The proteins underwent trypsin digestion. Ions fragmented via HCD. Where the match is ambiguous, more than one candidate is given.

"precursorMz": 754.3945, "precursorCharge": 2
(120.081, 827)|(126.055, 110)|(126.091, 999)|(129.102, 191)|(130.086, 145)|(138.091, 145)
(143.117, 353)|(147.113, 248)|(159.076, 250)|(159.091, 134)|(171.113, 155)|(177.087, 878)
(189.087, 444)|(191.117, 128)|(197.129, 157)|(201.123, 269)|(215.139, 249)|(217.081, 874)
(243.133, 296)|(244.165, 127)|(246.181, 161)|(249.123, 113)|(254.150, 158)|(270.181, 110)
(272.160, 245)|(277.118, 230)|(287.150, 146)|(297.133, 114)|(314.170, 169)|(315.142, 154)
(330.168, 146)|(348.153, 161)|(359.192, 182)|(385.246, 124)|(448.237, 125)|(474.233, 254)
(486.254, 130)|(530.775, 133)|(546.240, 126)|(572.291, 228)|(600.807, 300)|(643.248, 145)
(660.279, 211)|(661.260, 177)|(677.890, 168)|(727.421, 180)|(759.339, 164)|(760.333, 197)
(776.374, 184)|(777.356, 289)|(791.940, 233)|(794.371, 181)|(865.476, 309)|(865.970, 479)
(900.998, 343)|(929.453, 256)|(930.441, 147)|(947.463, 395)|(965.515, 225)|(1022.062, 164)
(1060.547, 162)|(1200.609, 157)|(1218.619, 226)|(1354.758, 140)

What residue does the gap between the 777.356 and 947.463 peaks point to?
The gap equals 170.107 and corresponds to lysine (K) with acetylation, which has a residue mass of 170.106.

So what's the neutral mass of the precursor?
That works out to 1506.774 Da: (m/z − 1.00728) × 2.

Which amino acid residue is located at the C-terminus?
Alanine, i.e. A.

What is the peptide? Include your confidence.
QWFTDVK[Acetyl]ITGISA (prob. 90%)

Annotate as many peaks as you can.
177.087 → y2
448.237 → y5
315.142 → b2
777.356 → b6
947.463 → b7
474.233 → b7++
1060.547 → b8
530.775 → b8++
1218.619 → b10
159.076 → y2-H2O
272.160 → y3-H2O
297.133 → b2-H2O
546.240 → b4-NH3
660.279 → b5-H2O
661.260 → b5-NH3
759.339 → b6-H2O
760.333 → b6-NH3
929.453 → b7-H2O
930.441 → b7-NH3
572.291 → b9-H2O++
1200.609 → b10-H2O
600.807 → b10-H2O++
287.150 → a2
171.113 → internal GI
189.087 → internal TD-CO
197.129 → internal IT-H2O
201.123 → internal IS
215.139 → internal IT
217.081 → internal TD
249.123 → internal FT
270.181 → internal VK[Acetyl]
359.192 → internal TGIS
385.246 → internal K[Acetyl]IT
486.254 → internal TDVK[Acetyl]
120.081 → Imm-F
126.091 → Imm-K(ac)-NH3
143.117 → Imm-K(ac)
159.091 → Imm-W

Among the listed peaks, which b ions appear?
b2, b6, b7, b8 and b10.

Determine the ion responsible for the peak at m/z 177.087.
Ion: y2. m/z: 177.087. Corresponds to the last 2 residues (SA), charge 1+.

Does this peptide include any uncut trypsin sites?
It has none.

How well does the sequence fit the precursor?
That is an error of +1.7 ppm, since the calculated m/z is 754.3932.